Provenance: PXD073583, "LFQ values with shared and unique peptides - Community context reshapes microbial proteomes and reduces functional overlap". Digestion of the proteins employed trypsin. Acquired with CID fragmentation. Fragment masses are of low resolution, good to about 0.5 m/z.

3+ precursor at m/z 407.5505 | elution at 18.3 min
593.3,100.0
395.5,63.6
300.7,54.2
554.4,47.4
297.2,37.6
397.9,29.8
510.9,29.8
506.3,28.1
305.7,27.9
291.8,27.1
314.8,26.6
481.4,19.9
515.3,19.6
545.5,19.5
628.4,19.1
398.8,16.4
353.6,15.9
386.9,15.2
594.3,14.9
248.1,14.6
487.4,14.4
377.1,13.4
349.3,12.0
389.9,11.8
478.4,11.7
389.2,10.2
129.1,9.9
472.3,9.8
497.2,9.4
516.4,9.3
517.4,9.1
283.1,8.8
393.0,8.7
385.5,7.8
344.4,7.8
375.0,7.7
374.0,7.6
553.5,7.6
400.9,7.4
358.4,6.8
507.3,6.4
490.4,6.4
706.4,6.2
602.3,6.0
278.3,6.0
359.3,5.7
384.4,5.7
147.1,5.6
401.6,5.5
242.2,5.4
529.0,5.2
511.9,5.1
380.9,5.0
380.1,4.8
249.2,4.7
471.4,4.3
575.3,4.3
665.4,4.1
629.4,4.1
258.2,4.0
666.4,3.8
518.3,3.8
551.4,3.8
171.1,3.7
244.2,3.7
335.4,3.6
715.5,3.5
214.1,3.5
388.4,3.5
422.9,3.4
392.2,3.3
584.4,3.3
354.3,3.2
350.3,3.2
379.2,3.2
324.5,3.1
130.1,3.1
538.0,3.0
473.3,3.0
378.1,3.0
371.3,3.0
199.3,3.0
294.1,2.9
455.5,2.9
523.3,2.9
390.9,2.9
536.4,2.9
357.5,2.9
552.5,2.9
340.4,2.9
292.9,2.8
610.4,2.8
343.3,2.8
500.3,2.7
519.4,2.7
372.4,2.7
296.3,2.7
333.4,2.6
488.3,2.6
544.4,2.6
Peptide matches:
  IKDGTLSEETK (near certain)
Mods: none | Theoretical neutral mass: 1219.6296 Da | Explained intensity: 46% | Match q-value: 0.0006 | From protein: MutS domain V (SAMN02745229_01046, A0A1M5WK65) | Residues: 231-241 | Species: Butyrivibrio fibrisolvens | Observed mass: 1219.630 Da | Residues the ladder does not order: D3-T5
Fragment assignments: 129.1 -> y1-H2O | 147.1 -> y1 | 214.1 -> a2 | 242.2 -> b2 | 248.1 -> y2 | 297.2 -> y5++ | 305.7 -> b6-H2O++ | 314.8 -> b6++ | 349.3 -> b7-H2O++ | 353.6 -> y6++ | 377.1 -> y3 | 378.1 -> y3 13C | 478.4 -> b9-H2O++ | 481.4 -> y9-H2O++ | 487.4 -> b9++ | 497.2 -> b5-H2O | 506.3 -> y4 | 507.3 -> y4 13C | 515.3 -> b5 | 554.4 -> y10++ | 593.3 -> y5 | 594.3 -> y5 13C | 628.4 -> b6 | 629.4 -> b6 13C | 706.4 -> y6